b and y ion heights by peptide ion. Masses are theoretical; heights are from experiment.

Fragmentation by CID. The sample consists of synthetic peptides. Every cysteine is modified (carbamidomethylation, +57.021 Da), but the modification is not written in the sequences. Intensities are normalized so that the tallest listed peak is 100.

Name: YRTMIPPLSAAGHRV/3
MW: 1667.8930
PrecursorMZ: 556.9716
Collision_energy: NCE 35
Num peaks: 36
211.113 1 b3^2+
234.638 3 y4^2+
270.156 8 y5^2+
274.187 3 y2
305.675 3 y6^2+
320.172 2 b2
333.176 1 b5^2+
349.191 11 y7^2+
381.702 48 b6^2+
405.733 3 y8^2+
411.246 10 y3
421.219 2 b3
430.228 33 b7^2+
454.259 5 y9^2+
468.268 60 y4
486.770 25 b8^2+
502.785 79 y10^2+
530.286 30 b9^2+
539.305 66 y5
565.805 7 b10^2+
601.324 21 b11^2+
610.342 22 y6
629.834 7 b12^2+
665.344 100 b5
675.372 2 y13^2+
697.374 57 y7
698.364 24 b13^2+
753.422 2 y14^2+
762.397 2 b6
776.414 6 b14^2+
810.458 13 y8
907.511 15 y9
972.534 9 b8
1004.564 2 y10
1059.566 2 b9
1130.603 2 b10

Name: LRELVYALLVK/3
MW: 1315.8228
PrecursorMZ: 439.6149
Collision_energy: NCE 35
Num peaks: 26
147.113 4 y1
236.678 4 y4^2+
246.181 6 y2
256.663 2 b4^2+
270.192 4 b2
272.197 6 y5^2+
306.197 60 b5^2+
353.729 100 y6^2+
359.265 14 y3
387.729 36 b6^2+
399.235 4 b3
403.263 12 y7^2+
423.248 34 b7^2+
472.349 15 y4
479.790 13 b8^2+
512.319 19 b4
524.326 6 y9^2+
536.332 14 b9^2+
543.386 25 y5
585.866 7 b10^2+
602.377 3 y10^2+
611.388 37 b5
706.450 61 y6
774.451 2 b6
805.518 1 y7
845.488 1 b7

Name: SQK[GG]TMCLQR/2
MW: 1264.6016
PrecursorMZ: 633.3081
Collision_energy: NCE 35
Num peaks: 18
216.098 8 b2
303.178 15 y2
354.170 1 y5^2+
404.694 3 y6^2+
416.262 17 y3
458.236 46 b3
525.763 100 y7^2+
546.252 2 b8^2+
559.283 15 b4
576.292 100 y4
589.792 7 y8^2+
690.324 12 b5
707.333 38 y5
808.380 85 y6
850.355 9 b6
963.439 9 b7
1050.518 32 y7
1091.497 19 b8